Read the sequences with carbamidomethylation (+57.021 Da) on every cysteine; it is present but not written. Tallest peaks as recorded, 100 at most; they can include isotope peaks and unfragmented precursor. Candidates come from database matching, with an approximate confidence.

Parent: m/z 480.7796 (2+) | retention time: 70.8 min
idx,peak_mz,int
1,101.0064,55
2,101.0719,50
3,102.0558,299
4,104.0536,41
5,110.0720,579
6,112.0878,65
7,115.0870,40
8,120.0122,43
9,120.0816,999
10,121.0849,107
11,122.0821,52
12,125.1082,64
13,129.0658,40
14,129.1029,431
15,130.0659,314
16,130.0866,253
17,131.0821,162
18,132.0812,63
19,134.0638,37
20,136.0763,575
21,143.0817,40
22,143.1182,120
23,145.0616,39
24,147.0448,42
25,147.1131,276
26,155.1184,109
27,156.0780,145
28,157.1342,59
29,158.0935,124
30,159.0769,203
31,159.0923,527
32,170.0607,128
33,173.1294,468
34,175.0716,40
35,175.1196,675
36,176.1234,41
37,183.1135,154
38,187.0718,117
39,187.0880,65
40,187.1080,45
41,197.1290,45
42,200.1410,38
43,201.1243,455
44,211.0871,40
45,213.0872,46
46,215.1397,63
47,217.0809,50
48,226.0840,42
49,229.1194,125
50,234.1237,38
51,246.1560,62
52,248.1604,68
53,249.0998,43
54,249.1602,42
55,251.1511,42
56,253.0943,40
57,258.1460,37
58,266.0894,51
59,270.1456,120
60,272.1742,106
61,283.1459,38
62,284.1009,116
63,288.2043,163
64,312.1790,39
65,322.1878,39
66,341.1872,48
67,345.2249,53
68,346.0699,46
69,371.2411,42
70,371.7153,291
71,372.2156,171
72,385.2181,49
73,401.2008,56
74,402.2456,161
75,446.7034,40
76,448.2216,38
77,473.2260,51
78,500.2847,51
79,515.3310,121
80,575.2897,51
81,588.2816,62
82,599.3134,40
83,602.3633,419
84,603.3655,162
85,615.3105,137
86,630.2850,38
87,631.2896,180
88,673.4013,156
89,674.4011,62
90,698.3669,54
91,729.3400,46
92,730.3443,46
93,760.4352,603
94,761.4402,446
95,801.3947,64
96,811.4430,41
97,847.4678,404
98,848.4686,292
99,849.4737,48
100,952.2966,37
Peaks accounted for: y1 +R = 175.1196, y2 +I = 288.2043, y3 +N = 402.2456, y4 +L = 515.3310, y5 +S = 602.3633, y6 +A = 673.4013, y7 +S = 760.4352, y8 +S = 847.4678, b2 +LS = 201.1243, y1-NH3 = 158.0935, y3-NH3 = 385.2181, y7-H2O++ = 371.7153, b2-H2O = 183.1135, b3-H2O = 270.1456, b4-H2O = 341.1872, a2 = 173.1294, imm. R-NH3 = 112.0878, y1 13C = 176.1234, y7-H2O++ 13C = 372.2156, y5 13C = 603.3655, y6 13C = 674.4011, y7 13C = 761.4402, y8 13C = 848.4686, y8 13C2 = 849.4737
ID: LSSASLNIR (99%)
PTMs: none
Elemental formula: C40H73N13O14
Calculated mass: 959.5400 Da
Matched intensity: 40%
Cleavages seen: 8 of 8
Protein: Cytochrome P450 7A1 (CYP7A1, P22680)
Protein positions: 356-364
Protein's organism: Homo sapiens

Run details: Material from Homo sapiens was analysed. Recorded for this sample: method: Q Exactive, LC-MS/MS. enzyme=trypsin. Dissociation method: HCD.